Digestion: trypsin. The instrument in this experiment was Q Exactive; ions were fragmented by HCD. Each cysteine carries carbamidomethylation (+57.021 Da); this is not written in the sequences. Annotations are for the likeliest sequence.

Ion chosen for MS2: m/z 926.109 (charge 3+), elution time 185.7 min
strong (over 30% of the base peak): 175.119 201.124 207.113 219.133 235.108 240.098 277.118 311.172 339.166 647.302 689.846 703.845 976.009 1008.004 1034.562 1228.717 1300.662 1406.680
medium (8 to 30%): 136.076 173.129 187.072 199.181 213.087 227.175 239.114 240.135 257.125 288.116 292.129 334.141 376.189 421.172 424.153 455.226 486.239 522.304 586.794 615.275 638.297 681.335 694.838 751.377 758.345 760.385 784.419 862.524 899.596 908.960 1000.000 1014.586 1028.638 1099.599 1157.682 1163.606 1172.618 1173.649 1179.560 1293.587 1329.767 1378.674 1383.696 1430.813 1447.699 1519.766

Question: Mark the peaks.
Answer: 175.119 is y1, 522.304 is y4, 1034.562 is y9, 1163.606 is y10, 1300.662 is y11, 1447.699 is y12, 908.960 is y17++, 1008.004 is y19++, 240.098 is b2, 339.166 is b3, 486.239 is b4, 615.275 is b5, 1383.696 is y12-CH4SO, 976.009 is y19-CH4SO++, 311.172 is a3, 257.125 is internal-GGAA, 376.189 is internal-VFE, 424.153 is internal-FEM[Oxidation], 455.226 is internal-PTGGAA, 136.076 is Imm-Y

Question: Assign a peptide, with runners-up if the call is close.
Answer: [Gln->pyro-Glu]-QQVFEM[Oxidation]PTGGAAIM[Oxidation]HEGDNLLYLAR 0.99